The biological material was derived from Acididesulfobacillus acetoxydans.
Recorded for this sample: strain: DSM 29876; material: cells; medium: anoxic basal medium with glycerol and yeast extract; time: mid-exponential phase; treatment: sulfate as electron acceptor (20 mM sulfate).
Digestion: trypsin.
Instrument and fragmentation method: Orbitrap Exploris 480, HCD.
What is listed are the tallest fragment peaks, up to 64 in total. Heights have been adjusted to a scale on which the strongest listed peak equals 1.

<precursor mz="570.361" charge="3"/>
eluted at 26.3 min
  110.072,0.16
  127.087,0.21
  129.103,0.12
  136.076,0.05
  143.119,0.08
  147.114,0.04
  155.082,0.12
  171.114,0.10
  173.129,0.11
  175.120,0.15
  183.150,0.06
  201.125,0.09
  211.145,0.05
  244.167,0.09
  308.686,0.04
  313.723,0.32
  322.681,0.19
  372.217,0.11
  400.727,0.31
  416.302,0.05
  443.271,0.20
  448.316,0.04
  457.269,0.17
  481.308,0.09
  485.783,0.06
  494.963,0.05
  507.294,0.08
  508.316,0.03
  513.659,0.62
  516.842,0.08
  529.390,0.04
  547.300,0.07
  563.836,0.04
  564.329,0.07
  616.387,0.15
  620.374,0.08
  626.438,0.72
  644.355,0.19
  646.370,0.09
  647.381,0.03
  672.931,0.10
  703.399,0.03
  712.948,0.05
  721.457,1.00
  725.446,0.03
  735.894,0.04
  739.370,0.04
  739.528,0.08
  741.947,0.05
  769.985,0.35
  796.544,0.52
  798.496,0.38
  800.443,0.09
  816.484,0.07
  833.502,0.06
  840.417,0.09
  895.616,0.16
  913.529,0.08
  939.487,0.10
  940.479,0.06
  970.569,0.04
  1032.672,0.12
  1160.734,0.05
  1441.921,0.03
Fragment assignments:
ion	m/z
y1+	175.120
y3+	416.302
y4+	529.390
y5+	626.438
y5++	313.723
y6+	739.528
y7+	796.544
y8+	895.616
y8++	448.316
y9+	1032.672
y9++	516.842
y10+	1160.734
y11++	616.387
y12++	672.931
y13+	1441.921
y13++	721.457
y13+++	481.308
y14++	769.985
y14+++	513.659
y15++	798.496
b2+	171.114
b9+	913.529
b9++	457.269
b10++	485.783
y13-NH3++	712.948
a2+	143.119
int. GP-CO	127.087
int. GP	155.082
int. PL-CO	183.150
int. PL	211.145
int. PPLAQ	507.294
int. PLAQH	547.300
int. PPLAQH	644.355
int. PLAQHV	646.370
immonium H	110.072
Call: LGPPLAQHVGIPLLKR - 99%
Molecular formula: C80H137N23O18 | Intensity explained: 74% | Cleavages seen: 14 of 15 | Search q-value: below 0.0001 | Protein: Uncharacterized protein (DEACI_2097, A0A8S0X586) | Protein positions: 194-209 | Taxon: Acididesulfobacillus acetoxydans | Precursor neutral mass: 1708.061 Da